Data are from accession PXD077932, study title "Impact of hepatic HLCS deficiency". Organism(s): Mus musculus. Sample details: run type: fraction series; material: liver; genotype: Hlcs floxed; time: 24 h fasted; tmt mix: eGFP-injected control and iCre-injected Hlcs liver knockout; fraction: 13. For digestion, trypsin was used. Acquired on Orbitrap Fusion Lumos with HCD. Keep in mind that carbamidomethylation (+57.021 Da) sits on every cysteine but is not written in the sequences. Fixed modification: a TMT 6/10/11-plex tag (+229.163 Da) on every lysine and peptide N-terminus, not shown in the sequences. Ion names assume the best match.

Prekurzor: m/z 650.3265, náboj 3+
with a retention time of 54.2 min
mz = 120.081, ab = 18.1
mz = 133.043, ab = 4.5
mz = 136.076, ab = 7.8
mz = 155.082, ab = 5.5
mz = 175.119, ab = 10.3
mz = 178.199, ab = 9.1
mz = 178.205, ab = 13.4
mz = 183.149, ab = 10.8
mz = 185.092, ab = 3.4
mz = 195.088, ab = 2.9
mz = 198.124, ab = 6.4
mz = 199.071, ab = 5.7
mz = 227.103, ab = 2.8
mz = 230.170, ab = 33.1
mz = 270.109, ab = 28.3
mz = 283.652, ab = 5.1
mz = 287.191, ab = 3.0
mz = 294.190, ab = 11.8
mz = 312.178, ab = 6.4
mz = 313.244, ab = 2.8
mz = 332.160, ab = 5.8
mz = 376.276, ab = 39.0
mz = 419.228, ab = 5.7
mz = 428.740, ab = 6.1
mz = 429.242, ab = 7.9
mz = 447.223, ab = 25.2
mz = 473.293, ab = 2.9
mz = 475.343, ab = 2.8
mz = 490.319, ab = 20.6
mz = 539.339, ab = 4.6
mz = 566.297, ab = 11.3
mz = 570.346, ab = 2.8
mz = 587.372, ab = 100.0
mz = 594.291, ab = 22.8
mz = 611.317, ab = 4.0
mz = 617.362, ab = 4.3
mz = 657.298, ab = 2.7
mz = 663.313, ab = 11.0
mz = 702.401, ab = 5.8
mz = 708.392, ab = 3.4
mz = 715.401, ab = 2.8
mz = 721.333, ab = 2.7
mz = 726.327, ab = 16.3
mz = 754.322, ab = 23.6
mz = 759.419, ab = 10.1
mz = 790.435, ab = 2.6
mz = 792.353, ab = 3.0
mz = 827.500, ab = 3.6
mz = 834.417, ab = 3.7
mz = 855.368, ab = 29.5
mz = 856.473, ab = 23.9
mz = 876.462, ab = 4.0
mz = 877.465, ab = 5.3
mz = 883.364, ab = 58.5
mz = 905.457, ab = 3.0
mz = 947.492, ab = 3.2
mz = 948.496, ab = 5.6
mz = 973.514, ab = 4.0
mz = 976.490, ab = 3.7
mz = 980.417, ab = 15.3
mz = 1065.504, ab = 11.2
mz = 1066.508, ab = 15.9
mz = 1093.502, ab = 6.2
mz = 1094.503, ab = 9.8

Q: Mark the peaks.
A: 376.276 y1 +K; 490.319 y2 +N; 587.372 y3 +P; 294.190 y3^2+; 702.401 y4 +D; 759.419 y5 +G; 856.473 y6 +P; 428.740 y6^2+; 287.191 b1 +G; 447.223 b2 +C; 594.291 b3 +F; 754.322 b4 +C; 883.364 b5 +E; 980.417 b6 +P; 1093.502 b7 +L; 473.293 y2-NH3; 570.346 y3-NH3; 419.228 a2; 566.297 a3; 726.327 a4; 855.368 a5; 1065.504 a7; 155.082 int. PG; 227.103 int. EP; 270.109 int. PGD; 120.081 imm F; 133.043 imm C(cam); 230.170 intact tag

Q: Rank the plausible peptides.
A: GCFCEPLPGDPNK - very high, 99%

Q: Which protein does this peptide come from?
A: StAR-related lipid transfer protein 5 (Stard5, Q9EPQ7), residues 157 to 169.

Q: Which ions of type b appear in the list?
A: b1, b2, b3, b4, b5, b6 and b7.